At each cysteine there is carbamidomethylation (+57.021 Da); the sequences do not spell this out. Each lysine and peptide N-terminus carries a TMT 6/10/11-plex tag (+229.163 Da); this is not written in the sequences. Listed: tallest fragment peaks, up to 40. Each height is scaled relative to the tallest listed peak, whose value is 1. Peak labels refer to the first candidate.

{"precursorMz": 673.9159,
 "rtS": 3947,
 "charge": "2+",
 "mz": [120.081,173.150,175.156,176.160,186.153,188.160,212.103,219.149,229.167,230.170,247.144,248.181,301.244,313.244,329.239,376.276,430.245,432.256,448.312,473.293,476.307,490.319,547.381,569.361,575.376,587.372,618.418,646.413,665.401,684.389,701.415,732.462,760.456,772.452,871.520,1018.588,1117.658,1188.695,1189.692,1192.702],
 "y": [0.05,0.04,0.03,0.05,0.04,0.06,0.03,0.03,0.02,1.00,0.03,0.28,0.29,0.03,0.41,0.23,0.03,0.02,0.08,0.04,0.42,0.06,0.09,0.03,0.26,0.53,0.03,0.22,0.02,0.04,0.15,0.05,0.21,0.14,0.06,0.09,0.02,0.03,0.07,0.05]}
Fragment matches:
  376.276 y1 +K
  490.319 y2 +N
  587.372 y3 +P
  701.415 y4 +N
  772.452 y5 +A
  871.520 y6 +V
  1018.588 y7 +F
  329.239 b1 +V
  476.307 b2 +F
  575.376 b3 +V
  646.413 b4 +A
  760.456 b5 +N
  473.293 y2-17
  569.361 y3-18
  684.389 y4-17
  301.244 a1
  448.312 a2
  547.381 a3
  618.418 a4
  732.462 a5
  665.401 precursor-17^2+
  212.103 int(NP)
  219.149 int(FV-28)
  247.144 int(FV)
  120.081 Imm-F
  230.170 tag ion
Assignment: VFVANPNK (prob. 99%)
Chemical formula: C57[13C]8H105N13[15N]2O15
Calculated mass: 1345.8124 Da
Intensity explained: 85%
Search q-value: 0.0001
Protein match: Calcium-binding protein 39 (Cab39, Q06138)
Protein's organism: Mus musculus
Observed mass: 1345.817 Da
Stretches of unproven order: none

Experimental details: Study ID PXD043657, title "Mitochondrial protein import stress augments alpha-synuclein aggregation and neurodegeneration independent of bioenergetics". The sample is from Mus musculus. The sample: material: spinal cord, Triton X-100 insoluble fraction; extract: 0.5% Triton X-100 insoluble fraction. Enzyme: trypsin. The peptides were measured on Orbitrap Fusion Lumos.